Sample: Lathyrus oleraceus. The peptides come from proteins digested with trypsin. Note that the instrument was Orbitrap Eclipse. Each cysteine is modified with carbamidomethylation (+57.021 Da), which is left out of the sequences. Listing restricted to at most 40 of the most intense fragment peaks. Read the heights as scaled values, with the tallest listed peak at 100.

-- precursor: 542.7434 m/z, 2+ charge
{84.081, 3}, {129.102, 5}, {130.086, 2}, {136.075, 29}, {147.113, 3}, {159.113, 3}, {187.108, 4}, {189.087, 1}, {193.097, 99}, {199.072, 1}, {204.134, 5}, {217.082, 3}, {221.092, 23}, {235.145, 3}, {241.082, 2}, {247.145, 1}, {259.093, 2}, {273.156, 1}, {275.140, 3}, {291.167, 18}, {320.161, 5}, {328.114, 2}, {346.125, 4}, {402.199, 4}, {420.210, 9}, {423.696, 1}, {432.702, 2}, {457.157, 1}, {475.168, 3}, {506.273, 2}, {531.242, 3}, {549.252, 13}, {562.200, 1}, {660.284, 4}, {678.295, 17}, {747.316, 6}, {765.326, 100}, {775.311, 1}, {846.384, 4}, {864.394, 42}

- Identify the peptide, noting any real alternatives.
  {"GYVSEEESGK": "firm, 99%"}

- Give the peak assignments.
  {"imm(K-NH3)": 84.081, "y_1-H2O": 129.102, "y_1-NH3": 130.086, "imm(Y)": 136.075, "y_1": 147.113, "y_2-NH3": 187.108, "int(SE-CO)": 189.087, "a_2": 193.097, "int(SE-H2O)": 199.072, "y_2": 204.134, "int(SE)": 217.082, "b_2": 221.092, "int(EE-H2O)": 241.082, "int(EE)": 259.093, "y_3-H2O": 273.156, "y_3": 291.167, "b_3": 320.161, "int(SEE-H2O)": 328.114, "int(SEE)": 346.125, "y_4-H2O": 402.199, "y_4": 420.210, "y_8-H2O 2+": 423.696, "y_8 2+": 432.702, "int(SEEE)": 475.168, "y_5-H2O": 531.242, "y_5": 549.252, "y_6-H2O": 660.284, "y_6": 678.295, "y_7-H2O": 747.316, "y_7": 765.326, "y_8-H2O": 846.384, "y_8": 864.394}